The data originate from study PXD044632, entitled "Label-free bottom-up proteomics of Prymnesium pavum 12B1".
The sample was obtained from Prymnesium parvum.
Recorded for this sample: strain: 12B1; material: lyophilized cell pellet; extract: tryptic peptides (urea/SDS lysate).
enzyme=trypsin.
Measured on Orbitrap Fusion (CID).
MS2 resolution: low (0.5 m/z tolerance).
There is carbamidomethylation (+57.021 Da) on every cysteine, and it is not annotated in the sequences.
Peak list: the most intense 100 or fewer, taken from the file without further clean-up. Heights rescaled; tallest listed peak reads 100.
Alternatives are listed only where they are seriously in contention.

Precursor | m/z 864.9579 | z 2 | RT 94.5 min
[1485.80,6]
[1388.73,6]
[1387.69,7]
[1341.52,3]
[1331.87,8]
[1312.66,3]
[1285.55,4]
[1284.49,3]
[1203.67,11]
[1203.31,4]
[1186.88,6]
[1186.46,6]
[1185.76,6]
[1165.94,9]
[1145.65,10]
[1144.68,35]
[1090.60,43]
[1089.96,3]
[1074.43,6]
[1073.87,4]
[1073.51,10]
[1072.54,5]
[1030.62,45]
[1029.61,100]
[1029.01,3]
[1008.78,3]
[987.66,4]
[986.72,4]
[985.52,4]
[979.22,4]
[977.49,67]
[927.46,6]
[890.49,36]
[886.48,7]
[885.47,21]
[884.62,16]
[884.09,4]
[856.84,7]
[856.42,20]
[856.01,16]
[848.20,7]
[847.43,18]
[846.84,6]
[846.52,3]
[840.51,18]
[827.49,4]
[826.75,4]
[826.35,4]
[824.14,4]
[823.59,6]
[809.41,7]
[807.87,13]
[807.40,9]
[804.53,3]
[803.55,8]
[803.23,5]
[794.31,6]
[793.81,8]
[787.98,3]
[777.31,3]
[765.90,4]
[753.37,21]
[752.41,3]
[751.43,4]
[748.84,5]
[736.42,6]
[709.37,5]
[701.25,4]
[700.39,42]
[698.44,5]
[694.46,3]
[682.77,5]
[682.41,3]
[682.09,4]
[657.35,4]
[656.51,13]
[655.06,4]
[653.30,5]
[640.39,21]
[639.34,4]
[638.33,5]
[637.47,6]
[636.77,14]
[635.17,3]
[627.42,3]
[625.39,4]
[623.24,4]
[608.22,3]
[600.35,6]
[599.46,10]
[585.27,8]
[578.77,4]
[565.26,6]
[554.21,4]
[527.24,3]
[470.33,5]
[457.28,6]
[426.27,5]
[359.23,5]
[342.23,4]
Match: DLIDKDPEFGPTLLR
Estimated confidence: 99%
Modifications: none | Precursor mass error: -4.7 ppm | Intensity explained: 37% | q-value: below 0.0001 | Source protein: Cytochrome c peroxidase, mitochondrial (AB1Y20_011687, A0AB34IJ87) | Measured neutral mass: 1727.901 Da | Residues whose order the peaks leave open: P7-E8, P11-R15
Peak assignments: 1029.61 = y9 | 1030.62 = y9 M+1 | 700.39 = b6 | 1144.68 = y10 | 856.01 = precursor-H2O 2+ | 636.77 = y11 2+ | 656.51 = y6 | 807.87 = y14 2+ | 1073.51 = b9 | 1145.65 = y10 M+1 | 599.46 = y5 | 585.27 = b5 | 803.55 = y7 | 1387.69 = y12 | 1388.73 = y12 M+1 | 457.28 = b4 | 701.25 = b6 M+1 | 657.35 = y6 M+1 | 342.23 = b3 | 804.53 = y7 M+1 | 682.41 = b6-H2O